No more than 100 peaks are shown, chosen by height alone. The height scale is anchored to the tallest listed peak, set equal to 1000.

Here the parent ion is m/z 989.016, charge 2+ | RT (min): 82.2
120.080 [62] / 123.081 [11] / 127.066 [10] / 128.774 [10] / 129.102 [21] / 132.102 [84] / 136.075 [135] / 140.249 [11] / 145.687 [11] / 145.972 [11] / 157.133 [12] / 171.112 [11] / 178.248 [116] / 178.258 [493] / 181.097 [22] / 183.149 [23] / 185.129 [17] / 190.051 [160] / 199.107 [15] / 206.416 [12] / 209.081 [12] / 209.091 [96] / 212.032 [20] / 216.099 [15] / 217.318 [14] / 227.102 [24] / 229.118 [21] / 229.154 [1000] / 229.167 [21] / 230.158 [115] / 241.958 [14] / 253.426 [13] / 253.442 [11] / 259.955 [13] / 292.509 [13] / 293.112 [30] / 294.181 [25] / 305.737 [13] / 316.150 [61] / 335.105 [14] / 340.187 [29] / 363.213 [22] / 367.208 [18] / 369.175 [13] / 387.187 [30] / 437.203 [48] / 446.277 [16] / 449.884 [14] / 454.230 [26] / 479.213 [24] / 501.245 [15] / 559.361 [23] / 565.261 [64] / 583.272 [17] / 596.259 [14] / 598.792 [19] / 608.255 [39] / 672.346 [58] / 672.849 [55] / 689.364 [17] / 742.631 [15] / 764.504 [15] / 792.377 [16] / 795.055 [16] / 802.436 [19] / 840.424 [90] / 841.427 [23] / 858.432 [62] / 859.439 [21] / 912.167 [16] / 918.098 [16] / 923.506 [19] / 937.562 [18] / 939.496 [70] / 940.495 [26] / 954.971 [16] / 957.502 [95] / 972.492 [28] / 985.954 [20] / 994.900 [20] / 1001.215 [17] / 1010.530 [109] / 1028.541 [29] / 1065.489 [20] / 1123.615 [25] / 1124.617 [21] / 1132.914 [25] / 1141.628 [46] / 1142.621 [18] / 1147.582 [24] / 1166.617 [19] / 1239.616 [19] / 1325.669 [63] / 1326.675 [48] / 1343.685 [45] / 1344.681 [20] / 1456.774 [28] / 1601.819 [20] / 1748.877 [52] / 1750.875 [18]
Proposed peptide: EPIDQKFVAISDLYEPI
Certainty: 0.99
Molecular formula: C92H141N19O29; Bond coverage: 11 of 16; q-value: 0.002; Protein: Rab GDP dissociation inhibitor alpha (GDI1, P31150); Residues: 374-390; Organism: Homo sapiens; Neutral mass: 1976.017 Da
Ion assignments:
132.102: y1+
229.154: y2+
227.102: b2+
340.187: b3+
583.272: b5+
858.432: b7+
957.502: b8+
1028.541: b9+
1141.628: b10+
1343.685: b12+
672.346: b12++
1456.774: b13+
1748.877: b15+
689.364: y12-NH3++
209.091: b2-H2O+
437.203: b4-H2O+
565.261: b5-H2O+
840.424: b7-H2O+
939.496: b8-H2O+
1010.530: b9-H2O+
1123.615: b10-H2O+
1325.669: b12-H2O+
1601.819: b14-H2O+
199.107: a2+
157.133: internal AI-CO
171.112: internal VA
185.129: internal AI
229.118: internal ID
293.112: internal YE
316.150: internal ISD
387.187: internal AISD
446.277: internal KFVA
454.230: internal PIDQ
479.213: internal SDLY
120.080: immonium F
136.075: immonium Y
230.158: y2+ isotope
672.849: b12++ isotope
841.427: b7-H2O+ isotope
859.439: b7+ isotope
940.495: b8-H2O+ isotope
1124.617: b10-H2O+ isotope
1326.675: b12-H2O+ isotope
1344.681: b12+ isotope

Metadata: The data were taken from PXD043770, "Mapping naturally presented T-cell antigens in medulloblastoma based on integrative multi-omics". The biological source of the sample is Homo sapiens. The sample: material: brain tumor tissue; clinical group: medulloblastoma; extract: HLA class II immunoprecipitation (Tü39 and L243). Protease digestion: not performed. Mass spectrometer: Orbitrap Fusion Lumos. Fragmentation method: HCD.